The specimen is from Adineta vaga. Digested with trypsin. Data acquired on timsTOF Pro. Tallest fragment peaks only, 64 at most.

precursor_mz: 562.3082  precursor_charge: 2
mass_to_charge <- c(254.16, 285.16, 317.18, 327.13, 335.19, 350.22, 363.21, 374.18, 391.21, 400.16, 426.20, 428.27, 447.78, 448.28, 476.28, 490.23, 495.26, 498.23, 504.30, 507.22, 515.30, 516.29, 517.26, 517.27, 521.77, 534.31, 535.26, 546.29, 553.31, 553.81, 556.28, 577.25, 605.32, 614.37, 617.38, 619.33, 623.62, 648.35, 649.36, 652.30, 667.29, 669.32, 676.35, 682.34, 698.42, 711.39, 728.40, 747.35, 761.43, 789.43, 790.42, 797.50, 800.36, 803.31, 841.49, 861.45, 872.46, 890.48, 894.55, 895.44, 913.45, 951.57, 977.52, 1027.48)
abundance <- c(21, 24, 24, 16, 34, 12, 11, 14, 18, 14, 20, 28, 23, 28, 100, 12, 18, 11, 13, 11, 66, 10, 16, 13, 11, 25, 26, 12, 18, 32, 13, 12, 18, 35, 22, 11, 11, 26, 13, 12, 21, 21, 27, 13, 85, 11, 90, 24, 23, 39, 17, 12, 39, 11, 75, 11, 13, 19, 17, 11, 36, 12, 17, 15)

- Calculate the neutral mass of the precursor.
  The neutral mass is 1122.602 Da, from (m/z − 1.00728) × 2.

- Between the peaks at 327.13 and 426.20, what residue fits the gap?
  The residue matching the gap of 99.07 is valine (V), residue mass 99.07.

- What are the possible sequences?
  GDGPVHLITSK, probability 99%

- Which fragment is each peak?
  y3 335.19, y4 448.28, y6 698.42, y7 797.50, y8 894.55, y8++ 447.78, y9 951.57, y9++ 476.28, b4 327.13, b5 426.20, b7 676.35, b8 789.43, b9 890.48, b10 977.52, y3-H2O 317.18, b9-H2O 872.46, a7 648.35, a8 761.43, precursor-H2O++ 553.31, precursor-NH3++ 553.81, internal-GPVH 391.21

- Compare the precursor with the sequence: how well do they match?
  The calculated value is m/z 562.3089, and the resulting error is -1.3 ppm.